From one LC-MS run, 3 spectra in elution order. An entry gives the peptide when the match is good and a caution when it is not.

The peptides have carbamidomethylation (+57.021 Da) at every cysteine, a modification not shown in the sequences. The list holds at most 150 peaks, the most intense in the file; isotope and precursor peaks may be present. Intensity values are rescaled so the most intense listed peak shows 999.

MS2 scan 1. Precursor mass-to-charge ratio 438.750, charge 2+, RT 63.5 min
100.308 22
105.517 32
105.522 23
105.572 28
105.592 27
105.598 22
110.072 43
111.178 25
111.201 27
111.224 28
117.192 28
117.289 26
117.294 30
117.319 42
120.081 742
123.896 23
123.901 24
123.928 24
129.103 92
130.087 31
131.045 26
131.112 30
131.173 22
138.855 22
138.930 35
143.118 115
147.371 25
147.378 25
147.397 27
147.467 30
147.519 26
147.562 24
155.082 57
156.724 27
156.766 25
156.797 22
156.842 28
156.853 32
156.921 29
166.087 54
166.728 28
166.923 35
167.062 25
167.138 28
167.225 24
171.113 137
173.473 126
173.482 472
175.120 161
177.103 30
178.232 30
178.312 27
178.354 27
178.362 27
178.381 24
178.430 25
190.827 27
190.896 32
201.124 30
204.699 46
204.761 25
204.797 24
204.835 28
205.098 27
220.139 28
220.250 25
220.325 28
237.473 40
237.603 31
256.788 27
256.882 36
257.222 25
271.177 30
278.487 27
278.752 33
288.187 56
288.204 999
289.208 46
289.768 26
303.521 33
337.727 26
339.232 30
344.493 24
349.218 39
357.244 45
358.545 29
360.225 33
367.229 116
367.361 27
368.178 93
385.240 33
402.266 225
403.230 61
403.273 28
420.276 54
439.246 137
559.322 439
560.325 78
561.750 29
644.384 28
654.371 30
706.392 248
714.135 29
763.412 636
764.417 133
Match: LGFGVDIR (90%)
Fragment ions:
  120.081 F immonium
  143.118 a2+
  171.113 b2+
  175.120 y1+
  177.103 internal GF-CO
  205.098 internal GF
  271.177 y2-NH3+
  288.204 y2+
  289.208 y2+ M+1
  403.230 y3+
  559.322 y5+
  560.325 y5+ M+1
  706.392 y6+
  763.412 y7+
  764.417 y7+ M+1

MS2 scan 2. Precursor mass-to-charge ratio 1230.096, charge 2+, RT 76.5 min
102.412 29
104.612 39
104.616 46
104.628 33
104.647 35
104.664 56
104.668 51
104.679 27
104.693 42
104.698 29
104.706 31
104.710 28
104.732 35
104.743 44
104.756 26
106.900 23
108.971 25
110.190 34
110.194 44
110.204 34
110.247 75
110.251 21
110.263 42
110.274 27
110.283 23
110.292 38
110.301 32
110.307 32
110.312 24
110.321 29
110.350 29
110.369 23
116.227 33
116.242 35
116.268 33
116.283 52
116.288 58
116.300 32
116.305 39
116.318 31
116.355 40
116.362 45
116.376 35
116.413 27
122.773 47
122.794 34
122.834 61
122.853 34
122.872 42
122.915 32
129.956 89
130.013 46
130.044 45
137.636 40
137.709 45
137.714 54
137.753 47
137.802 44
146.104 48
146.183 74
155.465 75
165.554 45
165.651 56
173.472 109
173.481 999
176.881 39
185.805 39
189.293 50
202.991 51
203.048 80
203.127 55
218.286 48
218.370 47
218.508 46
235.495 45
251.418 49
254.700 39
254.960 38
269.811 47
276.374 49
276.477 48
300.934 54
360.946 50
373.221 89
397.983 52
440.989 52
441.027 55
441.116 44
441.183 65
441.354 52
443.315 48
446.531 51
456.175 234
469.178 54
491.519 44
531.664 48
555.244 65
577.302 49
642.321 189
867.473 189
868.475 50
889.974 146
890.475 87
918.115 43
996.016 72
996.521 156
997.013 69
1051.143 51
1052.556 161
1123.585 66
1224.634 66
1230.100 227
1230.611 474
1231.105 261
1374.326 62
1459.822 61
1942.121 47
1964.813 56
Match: unidentified

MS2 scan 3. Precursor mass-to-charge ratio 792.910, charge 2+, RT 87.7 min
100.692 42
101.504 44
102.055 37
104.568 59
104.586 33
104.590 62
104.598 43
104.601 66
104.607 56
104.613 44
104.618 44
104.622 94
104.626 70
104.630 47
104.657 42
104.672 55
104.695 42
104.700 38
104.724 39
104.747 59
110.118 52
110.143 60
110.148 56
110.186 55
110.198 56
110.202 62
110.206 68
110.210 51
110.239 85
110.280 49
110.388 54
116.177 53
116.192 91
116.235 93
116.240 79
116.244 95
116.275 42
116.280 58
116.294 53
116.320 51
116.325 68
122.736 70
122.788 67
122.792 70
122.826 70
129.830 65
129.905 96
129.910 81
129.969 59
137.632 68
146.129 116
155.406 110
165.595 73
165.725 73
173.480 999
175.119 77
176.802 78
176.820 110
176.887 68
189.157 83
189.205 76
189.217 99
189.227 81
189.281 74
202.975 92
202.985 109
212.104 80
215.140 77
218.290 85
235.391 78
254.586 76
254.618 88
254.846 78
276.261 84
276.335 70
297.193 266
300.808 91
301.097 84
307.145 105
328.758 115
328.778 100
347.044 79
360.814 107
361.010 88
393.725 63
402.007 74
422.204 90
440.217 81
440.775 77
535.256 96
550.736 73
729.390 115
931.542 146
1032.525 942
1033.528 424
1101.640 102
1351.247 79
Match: LDGPGLPTLWVECK (40%) / something else (60%)
Fragment ions:
  102.055 E immonium
  307.145 y2+
  422.204 b5-H2O+
  440.217 b5+
  535.256 y4+
  1032.525 y8+
  1033.528 y8+ M+1

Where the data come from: Source organism: Nitratidesulfovibrio vulgaris str. Hildenborough. Conditions of this sample: strain: Hildenborough DSM 644; material: whole cell pellet; treatment: no sulfamethoxazole; dose: 0 µM; medium: hydrogen, acetate, sulfate; time: day 31, late stationary phase; extract: tryptic digest of crude extract. Digestion enzyme: trypsin. Data were collected with HCD fragmentation on Orbitrap Fusion.